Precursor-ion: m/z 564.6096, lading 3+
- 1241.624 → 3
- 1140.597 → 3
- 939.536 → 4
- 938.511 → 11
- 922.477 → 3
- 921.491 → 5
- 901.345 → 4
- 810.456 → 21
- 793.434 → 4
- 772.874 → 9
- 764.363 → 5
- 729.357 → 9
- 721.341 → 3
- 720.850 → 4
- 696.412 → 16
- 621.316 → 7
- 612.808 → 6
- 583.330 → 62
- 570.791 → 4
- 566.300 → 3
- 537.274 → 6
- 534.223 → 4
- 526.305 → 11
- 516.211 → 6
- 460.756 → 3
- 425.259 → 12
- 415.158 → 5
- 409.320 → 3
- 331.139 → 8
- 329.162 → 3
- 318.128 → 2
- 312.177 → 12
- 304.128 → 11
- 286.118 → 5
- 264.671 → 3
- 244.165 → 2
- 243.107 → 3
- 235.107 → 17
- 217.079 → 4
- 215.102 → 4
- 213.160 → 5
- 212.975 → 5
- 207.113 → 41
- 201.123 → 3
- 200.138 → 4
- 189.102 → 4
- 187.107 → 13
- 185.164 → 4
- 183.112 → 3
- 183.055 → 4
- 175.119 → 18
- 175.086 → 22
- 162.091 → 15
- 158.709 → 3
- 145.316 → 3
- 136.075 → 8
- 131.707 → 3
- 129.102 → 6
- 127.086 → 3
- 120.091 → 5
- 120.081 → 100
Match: FSSETW(ox)QNLGTLHR
Certainty: 90%
Mods: oxidation on W6
Elemental formula: C74H110N22O24
Monoisotopic mass: 1690.8063 Da
Error: +0.4 ppm
Backbone bonds with an ion: 12 of 13
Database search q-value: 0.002
Organism: Bos taurus
Peak annotations: {"imm. F": 120.081, "y5": 583.330, "a2": 207.113, "y7": 810.456, "y1": 175.119, "b2": 235.107, "y6": 696.412, "y2": 312.177, "y3": 425.259, "y8": 938.511, "b3-H2O": 304.128, "y4": 526.305, "y13²⁺": 772.874, "y12²⁺": 729.357, "W(ox)Q internal": 331.139, "y10²⁺": 621.316, "y10-NH3²⁺": 612.808, "y8-NH3": 921.491, "y13-NH3²⁺": 764.363, "y7-NH3": 793.434, "y12-NH3²⁺": 720.850, "b5-H2O": 534.223, "SE internal": 217.079, "y9²⁺": 570.791, "y8-H2O²⁺": 460.756, "y9": 1140.597, "y5-NH3": 566.300, "QN internal": 243.107, "y10": 1241.624, "SET internal": 318.128}

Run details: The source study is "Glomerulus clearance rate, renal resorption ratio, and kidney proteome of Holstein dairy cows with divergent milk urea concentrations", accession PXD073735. Sample source (organism): Bos taurus. Conditions of this sample: strain: German Holstein; material: kidney cortex and medulla; medium: total mixed ration, 15% crude protein. The digesting enzyme was trypsin. Instrument of acquisition: Q Exactive HF.